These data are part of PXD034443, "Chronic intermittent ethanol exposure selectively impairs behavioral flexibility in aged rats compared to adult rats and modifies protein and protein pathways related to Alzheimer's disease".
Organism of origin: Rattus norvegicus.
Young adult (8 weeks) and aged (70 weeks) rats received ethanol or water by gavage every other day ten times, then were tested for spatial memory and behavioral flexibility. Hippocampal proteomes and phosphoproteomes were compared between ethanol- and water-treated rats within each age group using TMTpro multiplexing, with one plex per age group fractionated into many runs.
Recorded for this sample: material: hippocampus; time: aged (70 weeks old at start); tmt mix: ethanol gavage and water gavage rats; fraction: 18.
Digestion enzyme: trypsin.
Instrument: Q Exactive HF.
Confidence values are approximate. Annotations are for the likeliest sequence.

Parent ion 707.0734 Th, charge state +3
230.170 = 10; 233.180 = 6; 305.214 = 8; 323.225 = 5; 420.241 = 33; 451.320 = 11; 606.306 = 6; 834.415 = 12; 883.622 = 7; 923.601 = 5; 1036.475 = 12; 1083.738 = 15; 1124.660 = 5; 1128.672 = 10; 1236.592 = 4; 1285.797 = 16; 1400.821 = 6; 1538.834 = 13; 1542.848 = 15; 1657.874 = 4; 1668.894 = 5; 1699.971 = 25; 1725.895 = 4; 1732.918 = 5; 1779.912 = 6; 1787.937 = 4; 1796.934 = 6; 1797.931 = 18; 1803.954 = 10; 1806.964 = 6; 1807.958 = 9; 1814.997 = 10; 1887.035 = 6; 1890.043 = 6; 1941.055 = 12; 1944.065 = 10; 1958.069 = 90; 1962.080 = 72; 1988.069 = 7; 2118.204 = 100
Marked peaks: 305.214 cleaved tag; 420.241 b(1); 451.320 y(1); 606.306 b(3); 834.415 b(5); 883.622 y(2); 1036.475 b(7); 1083.738 y(4); 1236.592 b(9); 1285.797 y(6); 1400.821 y(7); 1668.894 b(10); 1699.971 y(10)
Candidates:
#1 [+304.2071]-N[+0.9840]GEIDSDTVK[+304.2071]K[+304.2071] (very high, 99%)
Formula: C73[13C]21H158N16[15N]6O31
Calculated mass: 2118.1990 Da
Error: -0.3 ppm
Source protein: ATP-dependent 6-phosphofructokinase, platelet type (Pfkp, P47860)
Protein positions: 151-161
Organism: Rattus norvegicus